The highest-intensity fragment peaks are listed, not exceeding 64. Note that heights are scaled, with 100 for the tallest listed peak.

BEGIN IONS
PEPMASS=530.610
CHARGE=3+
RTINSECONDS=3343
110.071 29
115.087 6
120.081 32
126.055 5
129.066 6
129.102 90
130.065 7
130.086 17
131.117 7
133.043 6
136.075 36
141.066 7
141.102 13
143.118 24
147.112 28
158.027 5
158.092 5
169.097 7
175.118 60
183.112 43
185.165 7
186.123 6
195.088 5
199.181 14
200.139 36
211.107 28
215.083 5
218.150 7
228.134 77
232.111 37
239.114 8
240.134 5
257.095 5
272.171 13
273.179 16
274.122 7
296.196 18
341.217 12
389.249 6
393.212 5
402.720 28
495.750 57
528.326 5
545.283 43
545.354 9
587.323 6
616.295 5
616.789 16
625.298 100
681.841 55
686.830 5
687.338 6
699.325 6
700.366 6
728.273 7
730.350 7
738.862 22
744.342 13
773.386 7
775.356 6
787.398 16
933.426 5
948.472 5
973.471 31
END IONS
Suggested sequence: LNIC[+57.0215]VGESGDRLTR
Probability correct: 90%
Other contenders: none
Modifications: carbamidomethylation on C4 | Chemical formula: C64H112N22O23S | Backbone bonds with an ion: 9 of 13 | Source protein: Large ribosomal subunit protein uL5 (RPL11, P62913) | Protein positions: 22-35 | Species: Homo sapiens | Precursor neutral mass: 1588.808 Da | Residues the ladder does not order: G6-E7, S8-D10, L12-T13
Assigned peaks:
133.043 imm C(cam)
158.092 y1-NH3
175.118 y1
186.123 y3-H2O++
200.139 a2
211.107 b2-NH3
228.134 b2
273.179 y4++
274.122 IC[+57.0215] internal
341.217 b3
389.249 y3
402.720 y7++
495.750 y9++
528.326 y4-NH3
545.283 y10++
545.354 y4
616.295 y11-H2O++
616.789 y11-NH3++
625.298 y11++
681.841 y12++
700.366 y6-NH3
730.350 y13-NH3++
738.862 y13++
787.398 y7-NH3
973.471 y9-NH3

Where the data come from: The sample analysed here came from Homo sapiens. Recorded for this sample: material: primary fibroblasts; treatment: untreated control; extract: nuclear protein fraction; method: LC-MS/MS Q Exactive, data-dependent, label-free. Ion dissociation was performed by HCD.